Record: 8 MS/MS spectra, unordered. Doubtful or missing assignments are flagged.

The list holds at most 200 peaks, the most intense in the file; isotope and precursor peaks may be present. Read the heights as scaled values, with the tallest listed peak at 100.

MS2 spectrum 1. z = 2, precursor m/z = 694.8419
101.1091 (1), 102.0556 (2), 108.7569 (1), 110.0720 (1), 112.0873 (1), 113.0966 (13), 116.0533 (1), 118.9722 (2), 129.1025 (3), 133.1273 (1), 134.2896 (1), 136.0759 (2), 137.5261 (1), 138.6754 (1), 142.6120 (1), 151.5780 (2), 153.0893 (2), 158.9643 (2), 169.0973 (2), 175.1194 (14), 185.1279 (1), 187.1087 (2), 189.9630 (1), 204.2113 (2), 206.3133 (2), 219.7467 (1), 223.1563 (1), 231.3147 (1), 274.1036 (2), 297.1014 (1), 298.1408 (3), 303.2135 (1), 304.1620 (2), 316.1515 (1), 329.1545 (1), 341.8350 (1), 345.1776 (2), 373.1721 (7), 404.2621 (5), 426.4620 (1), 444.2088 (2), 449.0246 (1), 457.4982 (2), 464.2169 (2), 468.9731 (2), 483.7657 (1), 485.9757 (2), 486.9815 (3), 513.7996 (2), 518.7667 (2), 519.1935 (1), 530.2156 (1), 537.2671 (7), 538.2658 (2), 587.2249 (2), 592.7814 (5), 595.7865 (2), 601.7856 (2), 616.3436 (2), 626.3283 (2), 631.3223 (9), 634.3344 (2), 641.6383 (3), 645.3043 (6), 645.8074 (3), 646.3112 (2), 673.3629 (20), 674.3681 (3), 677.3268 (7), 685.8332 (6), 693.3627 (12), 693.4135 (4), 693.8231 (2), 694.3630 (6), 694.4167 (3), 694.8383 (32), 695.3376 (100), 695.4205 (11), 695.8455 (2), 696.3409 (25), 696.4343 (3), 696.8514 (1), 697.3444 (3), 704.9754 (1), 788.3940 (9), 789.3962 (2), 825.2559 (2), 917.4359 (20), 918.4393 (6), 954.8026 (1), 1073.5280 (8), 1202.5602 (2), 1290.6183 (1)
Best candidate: VSQ(+0.98)GVEDGPDTKR
Confidence: 99%
Competing matches: nothing close
Calculated mass: 1387.6579 Da
Error: +8.1 ppm
Source protein: SUMO-activating enzyme subunit 1 (SAE1, Q9UBE0)
Identified fragments:
175.1194	y1
303.2135	y2
404.2621	y3
616.3436	y5
673.3629	y6
788.3940	y7
917.4359	y8
1073.5280	y10
537.2671	y10^2
1202.5602	y11
601.7856	y11^2
645.3043	y12^2
187.1087	b2
316.1515	b3
373.1721	b4
592.7814	y11-18^2
169.0973	b2-18
298.1408	b3-18
345.1776	a4
685.8332	precursor-18^2
694.8383	precursor^2
274.1036	internal SQ(+0.98)G
101.1091	immonium K
102.0556	immonium E
112.0873	immonium R-17
645.8074	y12^2 13C
646.3112	y12^2 13C2
674.3681	y6 13C
789.3962	y7 13C
918.4393	y8 13C

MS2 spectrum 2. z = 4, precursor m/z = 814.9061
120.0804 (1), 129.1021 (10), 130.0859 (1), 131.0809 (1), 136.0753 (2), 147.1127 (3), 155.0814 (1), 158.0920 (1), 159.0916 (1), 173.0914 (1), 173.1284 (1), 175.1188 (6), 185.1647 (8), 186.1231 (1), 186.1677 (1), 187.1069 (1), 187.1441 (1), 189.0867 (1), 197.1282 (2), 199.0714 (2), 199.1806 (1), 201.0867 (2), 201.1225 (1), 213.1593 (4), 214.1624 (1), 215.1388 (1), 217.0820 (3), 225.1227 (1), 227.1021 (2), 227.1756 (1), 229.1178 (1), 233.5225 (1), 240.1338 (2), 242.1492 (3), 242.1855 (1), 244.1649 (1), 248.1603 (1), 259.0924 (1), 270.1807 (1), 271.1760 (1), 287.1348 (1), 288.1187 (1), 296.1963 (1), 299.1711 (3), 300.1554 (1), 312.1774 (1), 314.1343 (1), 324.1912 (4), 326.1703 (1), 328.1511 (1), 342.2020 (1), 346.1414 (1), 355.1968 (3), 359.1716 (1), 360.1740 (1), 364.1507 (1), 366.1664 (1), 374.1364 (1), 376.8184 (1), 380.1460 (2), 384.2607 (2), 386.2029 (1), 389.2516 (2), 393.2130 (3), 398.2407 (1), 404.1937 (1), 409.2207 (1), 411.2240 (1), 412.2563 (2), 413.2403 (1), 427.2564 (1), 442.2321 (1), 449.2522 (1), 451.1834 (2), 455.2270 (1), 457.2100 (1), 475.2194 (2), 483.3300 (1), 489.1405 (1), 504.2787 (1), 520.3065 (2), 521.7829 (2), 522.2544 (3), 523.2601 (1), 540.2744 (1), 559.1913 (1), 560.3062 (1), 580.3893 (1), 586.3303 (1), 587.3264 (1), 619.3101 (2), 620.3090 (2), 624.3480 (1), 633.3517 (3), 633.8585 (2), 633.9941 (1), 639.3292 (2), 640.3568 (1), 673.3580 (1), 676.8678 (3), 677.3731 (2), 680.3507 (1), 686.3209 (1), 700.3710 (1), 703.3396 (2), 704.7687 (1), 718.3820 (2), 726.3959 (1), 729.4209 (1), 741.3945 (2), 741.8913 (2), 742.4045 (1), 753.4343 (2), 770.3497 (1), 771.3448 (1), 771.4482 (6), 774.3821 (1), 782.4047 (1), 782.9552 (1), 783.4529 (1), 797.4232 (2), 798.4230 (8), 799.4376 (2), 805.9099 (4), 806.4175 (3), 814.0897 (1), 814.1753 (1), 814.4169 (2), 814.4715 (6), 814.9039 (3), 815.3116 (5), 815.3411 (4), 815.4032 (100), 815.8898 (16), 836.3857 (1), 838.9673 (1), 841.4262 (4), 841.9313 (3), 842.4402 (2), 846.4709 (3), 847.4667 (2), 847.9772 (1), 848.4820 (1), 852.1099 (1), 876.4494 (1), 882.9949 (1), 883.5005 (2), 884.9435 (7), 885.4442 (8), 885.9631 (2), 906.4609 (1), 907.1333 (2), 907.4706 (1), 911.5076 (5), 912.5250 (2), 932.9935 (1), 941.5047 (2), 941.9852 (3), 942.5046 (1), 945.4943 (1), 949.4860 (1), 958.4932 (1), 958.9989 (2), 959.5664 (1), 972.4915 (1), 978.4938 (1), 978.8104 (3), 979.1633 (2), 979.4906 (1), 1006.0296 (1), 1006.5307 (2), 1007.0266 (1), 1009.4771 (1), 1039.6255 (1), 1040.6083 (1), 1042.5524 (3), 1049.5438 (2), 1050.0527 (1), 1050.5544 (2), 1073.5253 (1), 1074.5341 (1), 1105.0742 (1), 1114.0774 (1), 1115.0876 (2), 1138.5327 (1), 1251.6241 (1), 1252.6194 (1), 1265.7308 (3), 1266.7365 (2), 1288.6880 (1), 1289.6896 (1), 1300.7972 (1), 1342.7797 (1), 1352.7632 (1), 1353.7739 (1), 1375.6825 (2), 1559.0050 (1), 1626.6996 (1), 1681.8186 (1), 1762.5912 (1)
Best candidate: (-17.03)-QIVSEYAEKQSELSAEESPEKLGTSQLHR
Confidence: 99%
Competing matches: nothing close
Calculated mass: 3255.5895 Da
Error: +1.8 ppm
Source protein: Coiled-coil domain-containing protein 93 (CCDC93, Q567U6)
Identified fragments:
175.1188	y1
312.1774	y2
640.3568	y5
741.3945	y6
798.4230	y7
911.5076	y8
520.3065	y9^2
633.3517	y11^2
676.8678	y12^2
805.9099	y14^2
841.4262	y15^2
884.9435	y16^2
906.4609	y24^3
225.1227	b2
324.1912	b3
411.2240	b4
540.2744	b5
703.3396	b6
158.0920	y1-17
624.3480	y11-18^2
393.2130	b4-18
522.2544	b5-18
197.1282	a2
296.1963	a3
814.9039	precursor^4
288.1187	internal SAE
314.1343	internal ESP
346.1414	internal EYA-18
355.1968	internal PEK
364.1507	internal EYA
380.1460	internal SEY
386.2029	internal EKQ
442.2321	internal SPEK
451.1834	internal SEYA
136.0753	immonium Y
523.2601	b5-18 13C
633.8585	y11^2 13C
677.3731	y12^2 13C
742.4045	y6 13C
806.4175	y14^2 13C
841.9313	y15^2 13C
842.4402	y15^2 13C2
885.4442	y16^2 13C

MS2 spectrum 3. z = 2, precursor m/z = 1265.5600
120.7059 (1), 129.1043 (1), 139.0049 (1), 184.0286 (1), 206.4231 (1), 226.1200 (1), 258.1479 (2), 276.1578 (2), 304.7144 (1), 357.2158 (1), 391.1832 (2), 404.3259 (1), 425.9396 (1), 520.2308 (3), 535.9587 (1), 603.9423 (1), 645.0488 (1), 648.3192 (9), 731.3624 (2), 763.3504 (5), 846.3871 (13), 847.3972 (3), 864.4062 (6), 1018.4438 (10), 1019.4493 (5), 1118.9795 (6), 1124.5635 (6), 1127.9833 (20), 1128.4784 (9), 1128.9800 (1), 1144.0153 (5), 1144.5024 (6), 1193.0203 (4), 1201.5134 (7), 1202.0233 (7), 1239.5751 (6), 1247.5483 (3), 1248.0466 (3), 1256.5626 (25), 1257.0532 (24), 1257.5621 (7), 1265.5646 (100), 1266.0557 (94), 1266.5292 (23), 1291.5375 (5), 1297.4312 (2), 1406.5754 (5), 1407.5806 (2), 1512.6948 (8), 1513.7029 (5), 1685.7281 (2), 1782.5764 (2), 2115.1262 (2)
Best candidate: KDLGSTEDGDGTDDFLTDKEDEK
Confidence: 99%
Competing matches: nothing close
Calculated mass: 2529.0878 Da
Error: +7.0 ppm
Source protein: Surfeit locus protein 2 (SURF2, Q15527)
Identified fragments:
276.1578	y2
391.1832	y3
520.2308	y4
648.3192	y5
763.3504	y6
864.4062	y7
1124.5635	y9
1239.5751	y10
1512.6948	y13
1144.0153	y21^2
1201.5134	y22^2
357.2158	b3
731.3624	b7
846.3871	b8
1018.4438	b10
1291.5375	b13
1406.5754	b14
1127.9833	b21^2
129.1043	y1-18
258.1479	y2-18
1193.0203	y22-17^2
226.1200	b2-18
1118.9795	b21-18^2
1256.5626	precursor-18^2
1265.5646	precursor^2
847.3972	b8 13C
1019.4493	b10 13C
1128.4784	b21^2 13C
1128.9800	b21^2 13C2
1202.0233	y22^2 13C
1266.0557	precursor^2 13C
1407.5806	b14 13C
1513.7029	y13 13C

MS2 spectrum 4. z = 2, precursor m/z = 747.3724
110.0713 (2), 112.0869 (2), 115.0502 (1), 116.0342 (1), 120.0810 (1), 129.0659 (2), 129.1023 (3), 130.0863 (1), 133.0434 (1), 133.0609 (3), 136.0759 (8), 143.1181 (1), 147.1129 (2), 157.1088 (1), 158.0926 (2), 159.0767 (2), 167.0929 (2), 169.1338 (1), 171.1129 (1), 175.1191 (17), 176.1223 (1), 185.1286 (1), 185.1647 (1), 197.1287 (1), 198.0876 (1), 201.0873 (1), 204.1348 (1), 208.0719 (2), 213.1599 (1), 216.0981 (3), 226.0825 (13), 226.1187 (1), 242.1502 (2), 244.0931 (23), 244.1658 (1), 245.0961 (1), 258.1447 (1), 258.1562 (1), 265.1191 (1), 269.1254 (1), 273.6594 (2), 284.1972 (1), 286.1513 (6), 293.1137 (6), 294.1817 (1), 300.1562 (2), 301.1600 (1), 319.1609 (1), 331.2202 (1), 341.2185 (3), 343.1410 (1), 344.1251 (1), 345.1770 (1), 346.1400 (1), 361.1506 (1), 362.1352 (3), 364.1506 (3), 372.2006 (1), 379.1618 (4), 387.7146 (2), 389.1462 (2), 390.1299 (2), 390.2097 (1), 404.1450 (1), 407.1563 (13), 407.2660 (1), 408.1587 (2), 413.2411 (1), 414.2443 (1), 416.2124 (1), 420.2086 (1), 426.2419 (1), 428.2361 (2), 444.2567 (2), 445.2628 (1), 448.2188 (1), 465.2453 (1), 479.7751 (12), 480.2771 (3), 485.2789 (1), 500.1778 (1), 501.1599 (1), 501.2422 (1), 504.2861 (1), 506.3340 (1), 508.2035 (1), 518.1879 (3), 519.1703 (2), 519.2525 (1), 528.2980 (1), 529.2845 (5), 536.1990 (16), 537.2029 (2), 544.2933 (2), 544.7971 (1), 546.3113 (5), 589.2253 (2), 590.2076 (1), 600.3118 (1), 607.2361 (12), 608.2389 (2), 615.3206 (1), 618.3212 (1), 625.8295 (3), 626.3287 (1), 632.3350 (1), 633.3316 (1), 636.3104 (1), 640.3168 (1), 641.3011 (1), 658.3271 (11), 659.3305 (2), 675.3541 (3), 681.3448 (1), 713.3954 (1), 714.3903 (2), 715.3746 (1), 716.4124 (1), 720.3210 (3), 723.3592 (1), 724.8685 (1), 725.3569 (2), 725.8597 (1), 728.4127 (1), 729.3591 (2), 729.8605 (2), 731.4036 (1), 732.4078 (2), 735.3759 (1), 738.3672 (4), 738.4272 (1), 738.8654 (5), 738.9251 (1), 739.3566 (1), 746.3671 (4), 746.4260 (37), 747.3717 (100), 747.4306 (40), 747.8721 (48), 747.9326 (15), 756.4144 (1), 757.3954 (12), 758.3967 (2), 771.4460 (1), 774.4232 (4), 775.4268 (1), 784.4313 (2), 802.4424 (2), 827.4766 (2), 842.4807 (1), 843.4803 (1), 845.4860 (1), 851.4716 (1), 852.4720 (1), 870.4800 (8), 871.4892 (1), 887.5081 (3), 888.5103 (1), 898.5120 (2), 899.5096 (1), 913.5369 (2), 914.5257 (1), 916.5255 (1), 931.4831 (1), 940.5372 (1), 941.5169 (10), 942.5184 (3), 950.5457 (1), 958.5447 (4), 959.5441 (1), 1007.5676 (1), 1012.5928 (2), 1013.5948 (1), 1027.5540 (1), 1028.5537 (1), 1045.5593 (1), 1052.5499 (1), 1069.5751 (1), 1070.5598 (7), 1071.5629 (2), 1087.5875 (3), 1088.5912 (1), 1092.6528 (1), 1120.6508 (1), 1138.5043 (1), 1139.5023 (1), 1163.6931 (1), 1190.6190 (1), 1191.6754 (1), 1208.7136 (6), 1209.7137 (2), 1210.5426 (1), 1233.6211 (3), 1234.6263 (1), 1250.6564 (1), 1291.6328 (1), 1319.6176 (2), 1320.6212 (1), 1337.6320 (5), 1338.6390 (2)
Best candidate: N(+0.98)QYEALVETNRR
Confidence: 85%
Competing matches: NQ(+0.98)YEALVETNRR 15%
The site of the modification is ambiguous.
Calculated mass: 1492.7270 Da
Error: +2.2 ppm
Source protein: Keratin, type I cuticular Ha3-II (KRT33B, Q14525)
Identified fragments for the first candidate:
175.1191	y1
331.2202	y2
546.3113	y4
675.3541	y5
774.4232	y6
387.7146	y6^2
887.5081	y7
444.2567	y7^2
958.5447	y8
479.7751	y8^2
1087.5875	y9
544.2933	y9^2
1250.6564	y10
625.8295	y10^2
244.0931	b2
407.1563	b3
536.1990	b4
607.2361	b5
720.3210	b6
1319.6176	b11
157.1088	y1-18
158.0926	y1-17
428.2361	y3-17
528.2980	y4-18
529.2845	y4-17
658.3271	y5-17
756.4144	y6-18
757.3954	y6-17
870.4800	y7-17
940.5372	y8-18
941.5169	y8-17
1069.5751	y9-18
1070.5598	y9-17
1233.6211	y10-17
681.3448	y11-17^2
226.0825	b2-18
389.1462	b3-18
390.1299	b3-17
518.1879	b4-18
519.1703	b4-17
589.2253	b5-18
590.2076	b5-17
216.0981	a2
379.1618	a3
508.2035	a4
1291.6328	a11
738.3672	precursor-18^2
738.8654	precursor-17^2
747.3717	precursor^2
185.1286	internal AL
185.1647	internal LV-28
201.0873	internal EA
213.1599	internal LV
265.1191	internal YE-28
284.1972	internal ALV
293.1137	internal YE
346.1400	internal YEA-18
364.1506	internal YEA
372.2006	internal TNR
413.2411	internal EALV
501.2422	internal ETNR
112.0869	immonium R-17
136.0759	immonium Y
176.1223	y1 13C
245.0961	b2 13C
408.1587	b3 13C
480.2771	y8^2 13C
537.2029	b4 13C
544.7971	y9^2 13C
608.2389	b5 13C
626.3287	y10^2 13C
659.3305	y5-17 13C
747.8721	precursor^2 13C
758.3967	y6-17 13C
775.4268	y6 13C
871.4892	y7-17 13C
888.5103	y7 13C
942.5184	y8-17 13C
959.5441	y8 13C
1071.5629	y9-17 13C
1088.5912	y9 13C
1234.6263	y10-17 13C
1320.6212	b11 13C

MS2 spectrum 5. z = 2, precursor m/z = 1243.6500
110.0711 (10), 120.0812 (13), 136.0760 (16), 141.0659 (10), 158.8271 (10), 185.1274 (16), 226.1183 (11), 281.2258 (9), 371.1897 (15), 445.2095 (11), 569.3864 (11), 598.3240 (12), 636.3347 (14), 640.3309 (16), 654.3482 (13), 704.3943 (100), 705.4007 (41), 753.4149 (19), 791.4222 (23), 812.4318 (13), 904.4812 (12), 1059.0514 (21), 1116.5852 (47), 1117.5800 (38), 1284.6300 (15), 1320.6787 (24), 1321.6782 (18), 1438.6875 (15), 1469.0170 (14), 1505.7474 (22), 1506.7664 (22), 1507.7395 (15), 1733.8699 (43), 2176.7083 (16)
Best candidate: LAADPSVVN(+0.98)LGQGFPDISPPTYVK
Confidence: 75%
Competing matches: LAADPSVVNLGQGFPDISPPTYVK at M+1 10%; none of these 15%
Either deamidation, or the instrument picked a heavier isotope.
Source protein: Kynurenine--oxoglutarate transaminase 3 (KYAT3, Q6YP21)
Identified fragments for the first candidate:
704.3943	y6
791.4222	y7
1116.5852	y10
1320.6787	y12
1505.7474	y14
1733.8699	y16
185.1274	b2
371.1897	b4
654.3482	b7
753.4149	b8
636.3347	b7-18
120.0812	immonium F
136.0760	immonium Y
705.4007	y6 13C
1117.5800	y10 13C
1321.6782	y12 13C

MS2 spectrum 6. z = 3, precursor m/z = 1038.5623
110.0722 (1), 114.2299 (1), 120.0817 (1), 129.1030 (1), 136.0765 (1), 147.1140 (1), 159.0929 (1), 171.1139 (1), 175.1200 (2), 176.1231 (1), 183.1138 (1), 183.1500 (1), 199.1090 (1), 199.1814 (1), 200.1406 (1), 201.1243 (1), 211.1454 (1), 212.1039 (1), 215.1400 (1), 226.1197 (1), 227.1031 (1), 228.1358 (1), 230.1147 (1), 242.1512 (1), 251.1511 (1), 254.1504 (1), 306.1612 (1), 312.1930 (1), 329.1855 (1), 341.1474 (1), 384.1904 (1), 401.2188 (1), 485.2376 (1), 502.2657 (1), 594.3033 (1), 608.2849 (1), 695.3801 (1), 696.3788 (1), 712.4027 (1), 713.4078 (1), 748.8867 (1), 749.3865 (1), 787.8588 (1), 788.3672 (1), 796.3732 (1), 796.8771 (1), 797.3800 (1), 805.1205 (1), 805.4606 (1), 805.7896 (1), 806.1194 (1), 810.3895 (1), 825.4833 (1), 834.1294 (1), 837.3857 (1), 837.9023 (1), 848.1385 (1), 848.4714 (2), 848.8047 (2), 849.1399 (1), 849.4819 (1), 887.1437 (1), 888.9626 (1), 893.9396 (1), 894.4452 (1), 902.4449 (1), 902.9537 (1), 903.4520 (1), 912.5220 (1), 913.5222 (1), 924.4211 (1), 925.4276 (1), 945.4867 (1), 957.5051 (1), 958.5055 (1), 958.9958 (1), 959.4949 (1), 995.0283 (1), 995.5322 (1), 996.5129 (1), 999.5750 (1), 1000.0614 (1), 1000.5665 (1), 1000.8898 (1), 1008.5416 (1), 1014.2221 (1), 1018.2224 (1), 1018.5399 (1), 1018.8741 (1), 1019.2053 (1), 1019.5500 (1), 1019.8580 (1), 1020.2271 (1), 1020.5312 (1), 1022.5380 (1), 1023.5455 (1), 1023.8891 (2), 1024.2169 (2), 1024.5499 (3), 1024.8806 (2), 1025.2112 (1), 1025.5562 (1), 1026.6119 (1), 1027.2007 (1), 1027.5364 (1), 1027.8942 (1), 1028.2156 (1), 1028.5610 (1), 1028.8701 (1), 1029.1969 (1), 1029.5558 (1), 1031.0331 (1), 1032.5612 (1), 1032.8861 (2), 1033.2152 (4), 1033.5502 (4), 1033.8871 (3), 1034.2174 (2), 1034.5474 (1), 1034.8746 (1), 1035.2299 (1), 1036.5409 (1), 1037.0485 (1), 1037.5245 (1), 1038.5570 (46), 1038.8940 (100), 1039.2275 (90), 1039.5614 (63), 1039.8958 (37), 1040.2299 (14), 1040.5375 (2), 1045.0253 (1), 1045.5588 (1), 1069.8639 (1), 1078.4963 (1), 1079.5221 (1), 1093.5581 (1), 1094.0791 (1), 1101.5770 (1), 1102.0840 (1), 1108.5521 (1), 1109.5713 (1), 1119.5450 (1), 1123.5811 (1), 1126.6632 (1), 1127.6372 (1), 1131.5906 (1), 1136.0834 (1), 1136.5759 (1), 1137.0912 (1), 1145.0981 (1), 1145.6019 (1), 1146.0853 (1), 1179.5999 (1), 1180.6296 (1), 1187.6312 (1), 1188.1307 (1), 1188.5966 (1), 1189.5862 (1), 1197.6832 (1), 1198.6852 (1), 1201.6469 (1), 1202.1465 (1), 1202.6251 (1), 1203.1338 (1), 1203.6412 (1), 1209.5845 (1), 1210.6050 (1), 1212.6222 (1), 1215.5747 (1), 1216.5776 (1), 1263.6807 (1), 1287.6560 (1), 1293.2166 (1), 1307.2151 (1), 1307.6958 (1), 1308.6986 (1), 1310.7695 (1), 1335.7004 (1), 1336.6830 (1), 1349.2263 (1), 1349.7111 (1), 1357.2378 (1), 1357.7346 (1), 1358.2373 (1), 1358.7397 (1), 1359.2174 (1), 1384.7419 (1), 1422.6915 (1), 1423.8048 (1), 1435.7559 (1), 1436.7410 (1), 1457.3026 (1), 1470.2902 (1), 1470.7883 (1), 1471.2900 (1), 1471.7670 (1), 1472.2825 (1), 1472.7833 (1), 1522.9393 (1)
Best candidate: NLTQDEMQRMSTRVLLATLSIPITPER
Confidence: 90%
Competing matches: nothing close
Calculated mass: 3112.6373 Da
Error: +8.9 ppm
Source protein: Eukaryotic translation initiation factor 3 subunit A (EIF3A, Q14152)
Identified fragments:
175.1200	y1
401.2188	y3
502.2657	y4
712.4027	y6
825.4833	y7
912.5220	y8
1126.6632	y10
1197.6832	y11
1310.7695	y12
1522.9393	y14
999.5750	y18^2
228.1358	b2
329.1855	b3
796.3732	b13^2
902.4449	b15^2
1045.0253	b18^2
1101.5770	b19^2
1145.0981	b20^2
1201.6469	b21^2
1357.2378	b24^2
1470.2902	b26^2
384.1904	y3-17
485.2376	y4-17
695.3801	y6-17
1384.7419	y24-17^2
787.8588	b13-17^2
837.3857	b14-17^2
893.9396	b15-17^2
1036.5409	b18-17^2
1136.0834	b20-18^2
200.1406	a2
1032.5612	precursor-18^3
1032.8861	precursor-17^3
1038.5570	precursor^3
312.1930	internal PIT
176.1231	y1 13C
696.3788	y6-17 13C
713.4078	y6 13C
788.3672	b13-17^2 13C
796.8771	b13^2 13C
797.3800	b13^2 13C2
902.9537	b15^2 13C
903.4520	b15^2 13C2
913.5222	y8 13C
1033.2152	precursor-17^3 13C
1033.5502	precursor-17^3 13C2
1033.8871	precursor-17^3 13C3
1037.0485	b18-17^2 13C
1038.8940	precursor^3 13C
1039.2275	precursor^3 13C2
1039.5614	precursor^3 13C3
1102.0840	b19^2 13C
1136.5759	b20-18^2 13C
1198.6852	y11 13C
1202.1465	b21^2 13C
1357.7346	b24^2 13C
1358.2373	b24^2 13C2
1358.7397	b24^2 13C3
1470.7883	b26^2 13C
1471.2900	b26^2 13C2

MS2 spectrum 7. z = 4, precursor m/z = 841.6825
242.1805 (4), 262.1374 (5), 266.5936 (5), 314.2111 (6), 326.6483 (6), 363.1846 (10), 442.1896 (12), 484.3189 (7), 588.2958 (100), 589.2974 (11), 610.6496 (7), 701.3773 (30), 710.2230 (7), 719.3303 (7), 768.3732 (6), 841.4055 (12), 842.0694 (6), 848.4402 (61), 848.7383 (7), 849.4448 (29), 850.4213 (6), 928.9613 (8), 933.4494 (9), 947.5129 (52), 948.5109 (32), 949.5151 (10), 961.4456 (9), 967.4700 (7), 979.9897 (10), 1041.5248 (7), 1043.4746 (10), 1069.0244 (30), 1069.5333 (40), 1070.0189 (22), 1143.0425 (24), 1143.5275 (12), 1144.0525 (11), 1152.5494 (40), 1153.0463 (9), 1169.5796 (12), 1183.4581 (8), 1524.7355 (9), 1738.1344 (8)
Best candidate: AELKEKFTAFC(+57.02)KAQGFTEDTIVFLPQTDK at M+1
Confidence: 90%
Competing matches: nothing close
Calculated mass: 3361.6904 Da
Source protein: Prostaglandin-H2 D-isomerase (PTGDS, P41222)
Identified fragments:
262.1374	y2
363.1846	y3
588.2958	y5
701.3773	y6
848.4402	y7
947.5129	b8
928.9613	b16^2
768.3732	b20^3
1143.0425	b20-18^2
1143.5275	b20-17^2
442.1896	internal PQTD
589.2974	y5 13C
849.4448	y7 13C
948.5109	b8 13C
949.5151	b8 13C2

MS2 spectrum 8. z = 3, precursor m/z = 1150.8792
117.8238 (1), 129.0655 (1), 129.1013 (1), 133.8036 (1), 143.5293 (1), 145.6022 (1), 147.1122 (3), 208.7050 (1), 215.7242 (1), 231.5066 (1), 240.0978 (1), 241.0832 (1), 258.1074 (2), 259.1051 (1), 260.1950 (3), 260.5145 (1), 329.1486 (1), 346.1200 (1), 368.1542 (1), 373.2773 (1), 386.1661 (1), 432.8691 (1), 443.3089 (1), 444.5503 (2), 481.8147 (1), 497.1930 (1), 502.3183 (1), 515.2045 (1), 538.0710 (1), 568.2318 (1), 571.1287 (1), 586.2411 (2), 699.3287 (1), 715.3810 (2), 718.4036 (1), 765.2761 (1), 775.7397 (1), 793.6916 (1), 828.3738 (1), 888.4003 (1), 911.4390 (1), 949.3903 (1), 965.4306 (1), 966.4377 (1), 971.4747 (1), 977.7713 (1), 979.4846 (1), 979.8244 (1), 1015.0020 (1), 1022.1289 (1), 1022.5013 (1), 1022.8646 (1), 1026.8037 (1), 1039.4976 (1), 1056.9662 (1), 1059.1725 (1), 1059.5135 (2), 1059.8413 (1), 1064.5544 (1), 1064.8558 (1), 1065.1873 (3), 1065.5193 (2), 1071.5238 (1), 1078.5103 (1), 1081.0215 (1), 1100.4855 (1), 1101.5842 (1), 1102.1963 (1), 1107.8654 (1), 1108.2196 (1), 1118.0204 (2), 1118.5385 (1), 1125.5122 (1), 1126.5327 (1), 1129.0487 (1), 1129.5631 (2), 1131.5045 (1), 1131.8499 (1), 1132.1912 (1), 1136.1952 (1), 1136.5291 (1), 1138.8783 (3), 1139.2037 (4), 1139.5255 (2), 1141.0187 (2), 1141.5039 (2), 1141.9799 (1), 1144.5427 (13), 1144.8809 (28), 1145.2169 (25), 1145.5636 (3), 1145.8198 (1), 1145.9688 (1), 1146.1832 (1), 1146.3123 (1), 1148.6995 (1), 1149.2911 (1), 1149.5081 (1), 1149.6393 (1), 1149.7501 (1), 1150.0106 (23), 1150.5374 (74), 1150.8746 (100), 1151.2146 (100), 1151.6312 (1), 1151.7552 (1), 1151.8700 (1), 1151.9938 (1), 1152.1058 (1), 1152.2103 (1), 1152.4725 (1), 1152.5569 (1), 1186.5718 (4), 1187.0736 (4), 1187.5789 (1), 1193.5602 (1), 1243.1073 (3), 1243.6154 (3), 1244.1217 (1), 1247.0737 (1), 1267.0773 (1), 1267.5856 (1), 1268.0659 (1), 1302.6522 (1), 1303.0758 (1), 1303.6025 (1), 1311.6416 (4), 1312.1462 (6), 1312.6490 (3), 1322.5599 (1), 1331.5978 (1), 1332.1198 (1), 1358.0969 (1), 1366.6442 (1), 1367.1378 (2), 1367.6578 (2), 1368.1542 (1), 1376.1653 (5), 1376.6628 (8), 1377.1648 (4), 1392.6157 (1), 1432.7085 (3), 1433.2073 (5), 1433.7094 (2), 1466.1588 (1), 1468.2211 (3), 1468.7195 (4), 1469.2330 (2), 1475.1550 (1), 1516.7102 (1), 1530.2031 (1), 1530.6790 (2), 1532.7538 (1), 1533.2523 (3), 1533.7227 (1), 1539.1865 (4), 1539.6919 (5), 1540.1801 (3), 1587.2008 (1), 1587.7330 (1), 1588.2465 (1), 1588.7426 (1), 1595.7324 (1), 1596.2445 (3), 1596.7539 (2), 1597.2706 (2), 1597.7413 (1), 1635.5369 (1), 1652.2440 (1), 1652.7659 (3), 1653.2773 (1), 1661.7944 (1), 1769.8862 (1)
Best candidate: EQQEAIEHIDEVQNEIDRLNEQASEEILK at M+1
Confidence: 90%
Competing matches: nothing close
Calculated mass: 3448.6594 Da
Source protein: Protein SET (SET, Q01105)
Identified fragments:
147.1122	y1
260.1950	y2
373.2773	y3
502.3183	y4
718.4036	y6
715.3810	y12^2
1015.0020	y17^2
1064.5544	y18^2
1129.0487	y19^2
1186.5718	y20^2
1243.1073	y21^2
1311.6416	y22^2
1376.1653	y23^2
1432.7085	y24^2
1468.2211	y25^2
1532.7538	y26^2
1064.8558	y27^3
258.1074	b2
386.1661	b3
515.2045	b4
586.2411	b5
699.3287	b6
828.3738	b7
965.4306	b8
1078.5103	b9
1322.5599	b11
1267.0773	b21^2
1366.6442	b23^2
1539.1865	b26^2
1595.7324	b27^2
1652.2440	b28^2
129.1013	y1-18
1769.8862	y15-17
1302.6522	y22-18^2
1367.1378	y23-18^2
1367.6578	y23-17^2
240.0978	b2-18
241.0832	b2-17
368.1542	b3-18
497.1930	b4-18
568.2318	b5-18
888.4003	b15-17^2
1193.5602	b20-18^2
1358.0969	b23-17^2
1466.1588	b25-17^2
1530.2031	b26-18^2
1530.6790	b26-17^2
1587.2008	b27-17^2
1144.5427	precursor-18^3
346.1200	internal SEE
966.4377	b8 13C
1065.1873	y27^3 13C
1065.5193	y27^3 13C2
1144.8809	precursor-18^3 13C
1145.2169	precursor-18^3 13C2
1187.0736	y20^2 13C
1187.5789	y20^2 13C2
1243.6154	y21^2 13C
1244.1217	y21^2 13C2
1267.5856	b21^2 13C
1312.1462	y22^2 13C
1312.6490	y22^2 13C2
1368.1542	y23-17^2 13C
1376.6628	y23^2 13C
1377.1648	y23^2 13C2
1433.2073	y24^2 13C
1433.7094	y24^2 13C2
1468.7195	y25^2 13C
1469.2330	y25^2 13C2
1533.2523	y26^2 13C
1539.6919	b26^2 13C
1596.2445	b27^2 13C
1596.7539	b27^2 13C2

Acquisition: The sample was prepared from Homo sapiens. Digestion: trypsin. Fragmentation by HCD.